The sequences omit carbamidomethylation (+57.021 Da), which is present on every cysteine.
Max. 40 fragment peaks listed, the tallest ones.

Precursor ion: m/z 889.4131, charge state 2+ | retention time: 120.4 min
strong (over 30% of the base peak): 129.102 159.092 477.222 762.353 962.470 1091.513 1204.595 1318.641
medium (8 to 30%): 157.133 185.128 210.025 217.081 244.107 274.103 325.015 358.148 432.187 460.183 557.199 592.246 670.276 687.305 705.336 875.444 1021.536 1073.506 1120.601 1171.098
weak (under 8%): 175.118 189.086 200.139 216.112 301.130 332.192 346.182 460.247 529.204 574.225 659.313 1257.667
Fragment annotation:
y1	175.12
y3	346.18
y4	477.22
y5	592.25
y6	705.34
y7	762.35
y8	875.44
y9	962.47
y10	1091.51
y11	1204.60
y12	1318.64
b2	217.08
b3	274.10
b4	460.18
b5	574.23
b6	687.31
b5-NH3	557.20
b6-NH3	670.28
a2	189.09
a4	432.19
a6	659.31
internal-GW-CO	216.11
internal-GW	244.11
internal-WN	301.13
internal-GWN	358.15
imm(W)	159.09
Proposed sequence: SEGWNLESLGLDMNGR (high, 99%)
Modifications: none
Chemical formula: C74H116N22O27S
Precursor error: +0.9 ppm
Matched intensity: 79%
Bonds covered: 13 of 15
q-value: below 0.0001
Protein: Dihydrolipoyl dehydrogenase (lpdV, Q9I1L9)
Protein positions: 276-291
Species: Pseudomonas aeruginosa
Neutral mass: 1776.812 Da
Order not fixed by the main ion series: S1-E2, N14-G15

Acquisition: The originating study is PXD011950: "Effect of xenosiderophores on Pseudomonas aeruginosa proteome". Species sampled: Pseudomonas aeruginosa PAO1. The study asks how Pseudomonas aeruginosa changes its proteome when it senses siderophores made by other microbes (xenosiderophores). PAO1 was grown under iron starvation with or without different xenosiderophores, and cell lysates were analysed by shotgun proteomics in biological triplicates. Sample conditions: strain: PAO1; material: cell lysate; medium: iron-starvation medium. The digestion used trypsin. The peptides were measured on Q Exactive.